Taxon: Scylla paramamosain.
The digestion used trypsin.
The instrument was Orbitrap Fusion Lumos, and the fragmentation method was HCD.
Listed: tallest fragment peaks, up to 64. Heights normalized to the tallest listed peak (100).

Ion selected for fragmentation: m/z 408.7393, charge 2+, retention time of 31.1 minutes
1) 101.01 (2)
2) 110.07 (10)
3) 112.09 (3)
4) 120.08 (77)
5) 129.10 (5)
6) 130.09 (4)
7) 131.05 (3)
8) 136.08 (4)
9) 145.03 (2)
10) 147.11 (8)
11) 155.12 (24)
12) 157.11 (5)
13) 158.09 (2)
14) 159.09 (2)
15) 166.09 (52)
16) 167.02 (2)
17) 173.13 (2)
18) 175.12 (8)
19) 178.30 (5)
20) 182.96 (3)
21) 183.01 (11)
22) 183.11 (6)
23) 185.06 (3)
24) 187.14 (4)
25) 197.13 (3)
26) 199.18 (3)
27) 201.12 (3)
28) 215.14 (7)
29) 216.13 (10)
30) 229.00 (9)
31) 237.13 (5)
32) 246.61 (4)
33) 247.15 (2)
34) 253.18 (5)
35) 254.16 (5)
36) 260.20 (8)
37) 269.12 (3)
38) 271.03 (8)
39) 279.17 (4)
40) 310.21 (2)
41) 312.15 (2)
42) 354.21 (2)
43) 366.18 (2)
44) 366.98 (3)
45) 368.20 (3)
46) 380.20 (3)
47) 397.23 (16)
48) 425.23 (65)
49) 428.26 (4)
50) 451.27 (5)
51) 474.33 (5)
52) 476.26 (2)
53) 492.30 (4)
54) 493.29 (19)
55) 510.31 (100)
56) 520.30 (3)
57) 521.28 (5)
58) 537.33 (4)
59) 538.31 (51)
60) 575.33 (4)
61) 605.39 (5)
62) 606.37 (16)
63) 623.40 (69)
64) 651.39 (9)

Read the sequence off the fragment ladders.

Charge 2+ and m/z 408.7393 put the neutral mass of the precursor at 815.464 Da.

b ions: N-terminus first, starting mass one proton (1.007):
b2 254.16: +253.15 = a gap that could be P + R
b3 368.20: +114.04 = N
b4 425.23: +57.03 = G
b5 538.31: +113.08 = L/I
b6 651.39: +113.08 = L/I
From: last b ion; to: whole peptide (MH+ - H2O); difference: 147.07 = F

Partial sequence: (253.15 Da)NGLLF. Any L could be I.

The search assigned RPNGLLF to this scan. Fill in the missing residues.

253.15 = RP (calculated 253.154)
Its calculated mass is 815.465 Da, and the precursor gives 815.464.

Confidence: fairly confident, 95%
Labelled peaks:
112.09  R-NH3 immonium
120.08  F immonium
166.09  y1
237.13  b2-NH3
254.16  b2
269.12  PNG internal
279.17  y2
368.20  b3
397.23  a4
425.23  b4
510.31  a5
520.30  b5-H2O
521.28  b5-NH3
538.31  b5
623.40  a6
651.39  b6